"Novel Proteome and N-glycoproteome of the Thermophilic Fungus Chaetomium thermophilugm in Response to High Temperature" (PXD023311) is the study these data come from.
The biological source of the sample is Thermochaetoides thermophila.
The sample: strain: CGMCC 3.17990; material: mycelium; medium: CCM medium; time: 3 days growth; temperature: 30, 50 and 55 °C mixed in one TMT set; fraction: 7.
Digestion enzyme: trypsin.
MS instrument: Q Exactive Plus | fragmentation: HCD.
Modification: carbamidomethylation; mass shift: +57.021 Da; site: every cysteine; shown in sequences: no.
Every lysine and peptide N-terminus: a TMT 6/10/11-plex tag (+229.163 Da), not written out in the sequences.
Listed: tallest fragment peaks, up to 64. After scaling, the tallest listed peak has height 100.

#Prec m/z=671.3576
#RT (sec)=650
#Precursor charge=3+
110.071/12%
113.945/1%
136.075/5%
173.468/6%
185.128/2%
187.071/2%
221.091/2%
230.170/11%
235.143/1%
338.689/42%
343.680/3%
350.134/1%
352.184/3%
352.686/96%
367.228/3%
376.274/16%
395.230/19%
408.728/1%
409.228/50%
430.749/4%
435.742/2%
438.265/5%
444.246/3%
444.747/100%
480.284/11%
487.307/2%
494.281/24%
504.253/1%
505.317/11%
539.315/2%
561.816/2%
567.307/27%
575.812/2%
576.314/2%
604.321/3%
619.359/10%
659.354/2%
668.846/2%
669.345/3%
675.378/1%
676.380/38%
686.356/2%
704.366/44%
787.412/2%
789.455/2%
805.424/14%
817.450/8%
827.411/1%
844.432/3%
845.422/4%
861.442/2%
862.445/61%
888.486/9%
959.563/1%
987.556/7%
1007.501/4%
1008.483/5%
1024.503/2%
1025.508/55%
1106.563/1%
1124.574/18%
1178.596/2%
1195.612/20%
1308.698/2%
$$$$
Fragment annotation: y1 = 376.27; y2 = 505.32; y3 = 619.36; y4 = 676.38; y5 = 805.42; y6 = 862.45; y7 = 1025.51; y8 = 1124.57; y9 = 1195.61; y10 = 1308.70; b1 = 367.23; b2 = 438.27; b3 = 567.31; b4 = 704.37; b4^2 = 352.69; b5 = 817.45; b5^2 = 409.23; b6 = 888.49; b6^2 = 444.75; b7 = 987.56; b7^2 = 494.28; b8^2 = 575.81; b9^2 = 604.32; b10^2 = 668.85; y2-18 = 487.31; y4-17 = 659.35; y5-18 = 787.41; y6-18 = 844.43; y6-17 = 845.42; y7-18 = 1007.50; y7-17 = 1008.48; y7-18^2 = 504.25; y8-18 = 1106.56; y9-17 = 1178.60; b4-18 = 686.36; b4-18^2 = 343.68; b6-18^2 = 435.74; a3 = 539.32; a5 = 789.46; a7 = 959.56; internal-IA = 185.13; internal-GE = 187.07; internal-YG = 221.09; internal-YGE = 350.13; immonium H = 110.07; immonium Y = 136.08; tag ion = 230.17; b8^2+i = 576.31; b10^2+i = 669.35
Peptide call: HAEHIAVYGEGNEK
P(correct): 99%
Also possible: none in contention
Mods: only the fixed ones
Formula: C83[13C]8H140N22[15N]2O27
Monoisotopic mass: 2011.0529 Da
Share of listed intensity explained: 88%
Bond coverage: 13 of 13
Measured neutral mass: 2011.051 Da